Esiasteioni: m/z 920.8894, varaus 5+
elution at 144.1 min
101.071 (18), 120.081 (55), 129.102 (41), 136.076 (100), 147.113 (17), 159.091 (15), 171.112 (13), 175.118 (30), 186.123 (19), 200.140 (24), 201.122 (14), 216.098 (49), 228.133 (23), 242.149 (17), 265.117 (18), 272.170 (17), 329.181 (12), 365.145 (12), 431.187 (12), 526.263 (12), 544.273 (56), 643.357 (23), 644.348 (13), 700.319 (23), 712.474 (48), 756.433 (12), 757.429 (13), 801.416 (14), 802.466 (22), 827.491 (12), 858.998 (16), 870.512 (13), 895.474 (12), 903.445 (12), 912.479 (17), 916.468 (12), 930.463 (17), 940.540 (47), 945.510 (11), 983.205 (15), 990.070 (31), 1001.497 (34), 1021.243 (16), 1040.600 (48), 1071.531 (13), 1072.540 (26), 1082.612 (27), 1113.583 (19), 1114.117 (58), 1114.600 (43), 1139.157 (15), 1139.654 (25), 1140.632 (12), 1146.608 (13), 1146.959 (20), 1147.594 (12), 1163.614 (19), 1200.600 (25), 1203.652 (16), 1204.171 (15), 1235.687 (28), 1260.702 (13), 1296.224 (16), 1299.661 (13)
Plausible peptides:
1. SQSQILQTNYVDYLDELALEIGAKPDFVSLFFKDPK[Carbamidomethyl]LAVK - very low, 35%
2. anything else - moderate, 65%
Neutral mass: 4599.411 Da
Labelled peaks:
101.071 (18) <immonium Q>, 120.081 (55) <immonium F>, 129.102 (41) <y1-H2O+>, 136.076 (100) <immonium Y>, 147.113 (17) <y1+>, 159.091 (15) <none>, 171.112 (13) <none>, 175.118 (30) <none>, 186.123 (19) <none>, 200.140 (24) <none>, 201.122 (14) <none>, 216.098 (49) <b2+>, 228.133 (23) <none>, 242.149 (17) <internal-IGA>, 265.117 (18) <none>, 272.170 (17) <none>, 329.181 (12) <internal-SQI>, 365.145 (12) <none>, 431.187 (12) <b4+>, 526.263 (12) <b5-H2O+>, 544.273 (56) <b5+>, 643.357 (23) <none>, 644.348 (13) <none>, 700.319 (23) <none>, 712.474 (48) <y6+>, 756.433 (12) <none>, 757.429 (13) <none>, 801.416 (14) <none>, 802.466 (22) <none>, 827.491 (12) <y7+>, 858.998 (16) <none>, 870.512 (13) <none>, 895.474 (12) <none>, 903.445 (12) <none>, 912.479 (17) <none>, 916.468 (12) <none>, 930.463 (17) <none>, 940.540 (47) <none>, 945.510 (11) <none>, 983.205 (15) <y26+++>, 990.070 (31) <none>, 1001.497 (34) <none>, 1021.243 (16) <none>, 1040.600 (48) <none>, 1071.531 (13) <none>, 1072.540 (26) <none>, 1082.612 (27) <y19++>, 1113.583 (19) <y29+++>, 1114.117 (58) <none>, 1114.600 (43) <none>, 1139.157 (15) <y20++>, 1139.654 (25) <y20++ isotope>, 1140.632 (12) <none>, 1146.608 (13) <y30+++>, 1146.959 (20) <none>, 1147.594 (12) <none>, 1163.614 (19) <none>, 1200.600 (25) <none>, 1203.652 (16) <y21++>, 1204.171 (15) <none>, 1235.687 (28) <none>, 1260.702 (13) <none>, 1296.224 (16) <none>, 1299.661 (13) <none>

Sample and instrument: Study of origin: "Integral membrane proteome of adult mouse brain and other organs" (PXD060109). The specimen is from Mus musculus. Sample details: genotype: wild type; material: lung; extract: integral membrane fraction (carbonate-extracted); time: adult. Cleavage enzyme: trypsin.